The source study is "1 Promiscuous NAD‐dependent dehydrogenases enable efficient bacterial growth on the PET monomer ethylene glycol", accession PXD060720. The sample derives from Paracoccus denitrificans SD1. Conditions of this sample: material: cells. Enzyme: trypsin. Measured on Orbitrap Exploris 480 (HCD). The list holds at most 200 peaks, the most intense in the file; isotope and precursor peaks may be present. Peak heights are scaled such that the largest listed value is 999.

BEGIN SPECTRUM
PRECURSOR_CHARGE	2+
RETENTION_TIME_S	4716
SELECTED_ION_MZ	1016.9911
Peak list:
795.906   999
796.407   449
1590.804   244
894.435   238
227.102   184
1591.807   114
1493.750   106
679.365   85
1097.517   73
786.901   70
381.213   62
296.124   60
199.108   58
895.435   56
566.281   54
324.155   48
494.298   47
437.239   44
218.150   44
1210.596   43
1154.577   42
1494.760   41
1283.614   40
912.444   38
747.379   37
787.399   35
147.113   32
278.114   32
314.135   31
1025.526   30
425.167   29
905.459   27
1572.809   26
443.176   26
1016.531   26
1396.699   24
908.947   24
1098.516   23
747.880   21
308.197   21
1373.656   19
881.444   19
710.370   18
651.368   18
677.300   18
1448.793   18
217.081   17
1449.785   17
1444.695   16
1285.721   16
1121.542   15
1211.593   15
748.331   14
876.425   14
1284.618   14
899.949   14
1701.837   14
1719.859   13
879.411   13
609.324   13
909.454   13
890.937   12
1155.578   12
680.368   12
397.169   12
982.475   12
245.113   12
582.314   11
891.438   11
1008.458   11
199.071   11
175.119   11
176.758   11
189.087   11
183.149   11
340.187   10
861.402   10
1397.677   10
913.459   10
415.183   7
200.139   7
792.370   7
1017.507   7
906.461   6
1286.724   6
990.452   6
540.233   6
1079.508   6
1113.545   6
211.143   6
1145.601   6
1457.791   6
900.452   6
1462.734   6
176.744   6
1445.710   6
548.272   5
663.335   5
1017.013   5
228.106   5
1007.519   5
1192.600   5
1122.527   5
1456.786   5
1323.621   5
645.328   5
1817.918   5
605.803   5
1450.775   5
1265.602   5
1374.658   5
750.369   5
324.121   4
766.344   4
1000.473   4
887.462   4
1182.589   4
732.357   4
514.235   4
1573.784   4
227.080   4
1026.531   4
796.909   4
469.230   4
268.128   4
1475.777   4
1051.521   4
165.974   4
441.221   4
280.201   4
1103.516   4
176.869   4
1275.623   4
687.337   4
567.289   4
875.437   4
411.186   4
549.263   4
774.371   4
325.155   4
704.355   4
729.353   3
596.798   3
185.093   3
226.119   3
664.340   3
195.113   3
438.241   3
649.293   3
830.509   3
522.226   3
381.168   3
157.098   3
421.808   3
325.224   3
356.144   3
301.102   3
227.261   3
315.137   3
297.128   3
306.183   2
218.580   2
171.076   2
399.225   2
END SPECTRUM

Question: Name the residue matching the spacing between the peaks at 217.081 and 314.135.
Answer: That is a gap of 97.054, so it matches proline (P) (residue mass 97.053).

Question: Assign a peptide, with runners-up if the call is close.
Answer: ESPEPPLEELW[Oxidation]TDIYAK 90%

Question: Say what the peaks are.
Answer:
y1: 147.113
internal-SP-28: 157.098
internal-PL-28: 183.149
internal-SP: 185.093
a2: 189.087
internal-PP: 195.113
b2-18: 199.071
internal-PE-28: 199.108
y2-18: 200.139
internal-PL: 211.143
b2: 217.081
y2: 218.150
internal-PE: 227.102
internal-PE+i: 228.106
b3-18: 296.124
b3-18+i: 297.128
internal-PPL: 308.197
b3: 314.135
b3+i: 315.137
internal-PEP: 324.155
internal-PEP+i: 325.155
internal-PLE: 340.187
y3: 381.213
internal-SPEP: 411.186
a4: 415.183
b4-18: 425.167
internal-EPPL: 437.239
internal-EPPL+i: 438.241
b4: 443.176
internal-PLEE: 469.230
y4: 494.298
b5: 540.233
internal-PPLEE: 566.281
internal-PPLEE+i: 567.289
internal-PLEEL: 582.314
y5: 609.324
internal-PEPPLE: 663.335
internal-PEPPLE+i: 664.340
internal-PPLEEL: 679.365
internal-PPLEEL+i: 680.368
y6: 710.370
b7-18: 732.357
y12(2+): 747.379
y12(2+)+i: 747.880
b7: 750.369
y13-18(2+): 786.901
y13-18(2+)+i: 787.399
y13(2+): 795.906
y13(2+)+i: 796.407
y13(2+)+2i: 796.909
b8-18: 861.402
b8: 879.411
y7-18: 894.435
y7-18+i: 895.435
y15-18(2+): 899.949
y15-18(2+)+i: 900.452
y15(2+): 908.947
y15(2+)+i: 909.454
y7: 912.444
y8-18: 1007.519
b9: 1008.458
y8: 1025.526
y8+i: 1026.531
b10-18: 1103.516
b10: 1121.542
y9: 1154.577
y9+i: 1155.578
y10-18: 1265.602
y10: 1283.614
y10+i: 1284.618
b11: 1323.621
y11: 1396.699
y12: 1493.750
y12+i: 1494.760
y13-17: 1573.784
y13: 1590.804
y13+i: 1591.807
y14-18: 1701.837
y14: 1719.859

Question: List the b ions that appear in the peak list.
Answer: b2, b3, b4, b5, b7, b8, b9, b10 and b11.

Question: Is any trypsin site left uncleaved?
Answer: Count: 0.

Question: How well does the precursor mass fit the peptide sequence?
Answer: Calculated m/z 1016.9911 implies an error of 0.0 ppm.